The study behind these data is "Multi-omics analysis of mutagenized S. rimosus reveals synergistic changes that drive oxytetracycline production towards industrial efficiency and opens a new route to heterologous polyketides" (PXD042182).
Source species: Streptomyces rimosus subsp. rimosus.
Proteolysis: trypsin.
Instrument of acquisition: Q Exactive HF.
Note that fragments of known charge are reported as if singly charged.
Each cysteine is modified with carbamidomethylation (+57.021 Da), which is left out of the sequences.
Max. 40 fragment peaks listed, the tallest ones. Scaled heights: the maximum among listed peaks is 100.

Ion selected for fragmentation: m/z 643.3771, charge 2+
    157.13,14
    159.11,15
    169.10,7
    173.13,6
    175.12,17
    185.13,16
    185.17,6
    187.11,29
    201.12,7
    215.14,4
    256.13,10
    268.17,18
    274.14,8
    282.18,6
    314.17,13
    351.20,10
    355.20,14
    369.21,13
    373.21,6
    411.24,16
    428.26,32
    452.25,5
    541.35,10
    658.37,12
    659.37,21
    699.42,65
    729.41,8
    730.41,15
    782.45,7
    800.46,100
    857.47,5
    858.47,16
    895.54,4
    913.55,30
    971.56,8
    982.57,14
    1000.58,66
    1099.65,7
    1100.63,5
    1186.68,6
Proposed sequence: VSVSLTGTLPGVR (0.99)
Modified residues: none; Molecular formula: C56H100N16O18; Share of listed intensity explained: 76%; Bonds covered: 9 of 12; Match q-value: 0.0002; Protein: NADH dehydrogenase (ndh, A0ABY3YU93); Protein positions: 67-79; Neutral mass: 1284.740 Da
Fragment matches: a2+ = 159.11, b2-H2O+ = 169.10, SL-CO internal = 173.13, y1+ = 175.12, b2+ = 187.11, SL internal = 201.12, LT internal = 215.14, SVS-H2O internal = 256.13, b3-H2O+ = 268.17, SVS internal = 274.14, b4-H2O+ = 355.20, GTLP internal = 369.21, b4+ = 373.21, y4-NH3+ = 411.24, y4+ = 428.26, y5+ = 541.35, y7+ = 699.42, y8-H2O+ = 782.45, y8+ = 800.46, y9-H2O+ = 895.54, y9+ = 913.55, y10-H2O+ = 982.57, y10+ = 1000.58, y11+ = 1099.65, y12+ = 1186.68